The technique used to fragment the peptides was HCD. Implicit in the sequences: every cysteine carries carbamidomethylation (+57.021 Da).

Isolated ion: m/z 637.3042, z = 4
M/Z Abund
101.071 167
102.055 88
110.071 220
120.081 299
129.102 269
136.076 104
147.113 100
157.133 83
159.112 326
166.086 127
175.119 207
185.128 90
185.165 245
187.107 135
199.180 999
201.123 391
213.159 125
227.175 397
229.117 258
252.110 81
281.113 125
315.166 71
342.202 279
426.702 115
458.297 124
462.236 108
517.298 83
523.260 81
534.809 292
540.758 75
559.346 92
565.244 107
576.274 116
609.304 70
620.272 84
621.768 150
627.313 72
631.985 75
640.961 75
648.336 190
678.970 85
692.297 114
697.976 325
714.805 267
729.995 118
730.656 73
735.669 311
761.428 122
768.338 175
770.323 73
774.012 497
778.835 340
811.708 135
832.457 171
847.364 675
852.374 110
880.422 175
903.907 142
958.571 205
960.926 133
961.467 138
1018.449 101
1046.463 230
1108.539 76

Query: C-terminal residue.
That is arginine (R).

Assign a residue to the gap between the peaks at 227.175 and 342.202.
Between the peaks lies a gap of 115.027, matching aspartate (D), for which the residue mass is 115.027.

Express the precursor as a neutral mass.
2545.188 Da, found by subtracting 1.00728 from the m/z and multiplying the difference by 4.

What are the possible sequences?
#1 ILDLGNNIHQWCGSNSNRYER (0.99)

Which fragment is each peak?
199.180: a2, 847.364: y13(2+), 774.012: y19(3+), 227.175: b2, 201.123: int LD-28, 778.835: y12(2+), 697.976: y17(3+), 735.669: y18(3+), 342.202: b3, 714.805: y11(2+), 229.117: int LD, 1046.463: y17(2+), 110.071: imm(H), 175.119: y1, 101.071: imm(Q), 621.768: y10(2+), 903.907: y14(2+), 811.708: y20(3+), 960.926: y15(2+), 565.244: y13(3+), 136.076: imm(Y), 102.055: imm(E), 678.970: y16(3+), 770.323: y12-17(2+)

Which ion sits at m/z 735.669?
The peak at m/z 735.669 is y18(3+): the last 18 residues (LGNNIHQWCGSNSNRYER), charge 3+.

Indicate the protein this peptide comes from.
Gelsolin (GSN, P06396), residues 217 to 237.

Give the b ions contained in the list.
b2 and b3.

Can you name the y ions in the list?
y1, y10, y11, y12, y13, y14, y15, y16, y17, y18, y19 and y20.